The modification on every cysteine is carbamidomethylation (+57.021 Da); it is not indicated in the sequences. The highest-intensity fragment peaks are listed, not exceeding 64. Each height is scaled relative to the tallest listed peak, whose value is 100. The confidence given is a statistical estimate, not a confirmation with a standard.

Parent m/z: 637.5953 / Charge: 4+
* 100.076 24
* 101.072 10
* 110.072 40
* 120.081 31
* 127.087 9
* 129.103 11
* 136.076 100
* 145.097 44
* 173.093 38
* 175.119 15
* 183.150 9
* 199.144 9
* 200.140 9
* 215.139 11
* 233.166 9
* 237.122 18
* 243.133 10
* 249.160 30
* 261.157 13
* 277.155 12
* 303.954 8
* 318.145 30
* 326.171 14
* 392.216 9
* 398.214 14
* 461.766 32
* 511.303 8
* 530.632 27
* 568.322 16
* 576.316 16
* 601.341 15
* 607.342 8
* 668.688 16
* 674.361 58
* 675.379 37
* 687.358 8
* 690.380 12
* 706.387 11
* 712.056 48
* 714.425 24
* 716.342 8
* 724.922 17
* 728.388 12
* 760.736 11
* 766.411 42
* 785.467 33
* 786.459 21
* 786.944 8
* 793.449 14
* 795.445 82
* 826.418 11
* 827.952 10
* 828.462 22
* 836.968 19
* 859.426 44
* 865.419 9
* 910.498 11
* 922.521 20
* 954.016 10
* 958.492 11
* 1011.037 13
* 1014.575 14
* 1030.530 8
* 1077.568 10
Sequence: LEEKIDMVPIDLHSVFLGIHGGK
Match confidence: 99%
Formula: C116H187N29O33S
Mass error: -1.8 ppm
Bonds covered: 12 of 22
Taxon: Mus musculus
Precursor neutral mass: 2546.352 Da
Annotated peaks:
261.157,y3
398.214,y4
511.303,y5
568.322,y6
828.462,y8
1014.575,y10
576.316,y11^2
690.380,y13^2
795.445,y15^2
530.632,y15^3
910.498,y17^2
607.342,y17^3
243.133,b2
728.388,b6
859.426,b7
958.492,b8
129.103,y1-18
786.944,y15-17^2
215.139,a2
326.171,internal PID
110.072,imm(H)
120.081,imm(F)

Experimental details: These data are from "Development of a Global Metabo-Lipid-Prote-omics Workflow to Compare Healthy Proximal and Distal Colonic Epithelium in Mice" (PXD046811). Taxon: Mus musculus. Experimental condition: genotype: wild type; health: healthy. Proteins were digested with trypsin. Instrument: Q Exactive HF-X, HCD.